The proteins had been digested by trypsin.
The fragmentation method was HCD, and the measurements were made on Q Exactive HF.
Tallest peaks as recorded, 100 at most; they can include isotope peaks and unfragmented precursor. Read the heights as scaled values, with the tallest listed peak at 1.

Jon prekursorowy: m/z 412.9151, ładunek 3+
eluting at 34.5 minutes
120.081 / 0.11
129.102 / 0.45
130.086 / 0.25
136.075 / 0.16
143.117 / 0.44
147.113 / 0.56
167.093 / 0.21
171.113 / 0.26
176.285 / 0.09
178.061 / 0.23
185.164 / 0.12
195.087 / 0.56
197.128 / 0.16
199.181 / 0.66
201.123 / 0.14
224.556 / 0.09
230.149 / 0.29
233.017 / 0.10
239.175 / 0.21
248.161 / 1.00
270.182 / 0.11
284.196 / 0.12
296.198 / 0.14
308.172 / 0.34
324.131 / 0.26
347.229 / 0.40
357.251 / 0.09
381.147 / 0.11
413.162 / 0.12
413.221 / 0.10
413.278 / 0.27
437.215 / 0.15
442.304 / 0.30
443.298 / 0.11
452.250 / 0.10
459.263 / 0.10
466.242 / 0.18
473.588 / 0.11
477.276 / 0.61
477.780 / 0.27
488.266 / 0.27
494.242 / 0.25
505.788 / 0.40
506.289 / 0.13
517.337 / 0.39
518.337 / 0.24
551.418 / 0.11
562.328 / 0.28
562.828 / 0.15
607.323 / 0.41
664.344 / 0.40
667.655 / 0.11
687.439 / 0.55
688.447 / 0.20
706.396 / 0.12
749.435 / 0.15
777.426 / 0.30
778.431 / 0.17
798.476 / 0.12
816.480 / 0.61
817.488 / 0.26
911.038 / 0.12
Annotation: y_1 147.113; y_2 248.161; y_3 347.229; y_5 517.337; y_7 687.439; y_8 816.480; y_9++ 477.276; y_10++ 505.788; y_11++ 562.328; b_3 284.196; b_6 607.323; b_8 777.426; y_1-H2O 129.102; y_1-NH3 130.086; y_2-H2O 230.149; y_4-H2O 442.304; y_8-H2O 798.476; a_2 199.181; a_8 749.435; int. LG-CO 143.117; int. GH-CO 167.093; int. LG 171.113; int. GH 195.087; int. VT 201.123; int. GIV 270.182; int. LGH 308.172; int. GHE 324.131; int. LGHE 437.215; y_9++ M+1 477.780; y_10++ M+1 506.289; y_5 M+1 518.337; y_11++ M+1 562.828; y_7 M+1 688.447; b_8 M+1 778.431; y_8 M+1 817.488
Best hit: ILGHEGIGIVTK
P(correct): 0.99
Modifications: none
Molecular formula: C56H97N15O16
Calculated mass: 1235.7238 Da
Error: -0.2 ppm
Explained intensity: 74%
Bond coverage: 11 of 11
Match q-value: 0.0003
Neutral mass: 1235.723 Da
Order not shown by the fragments: none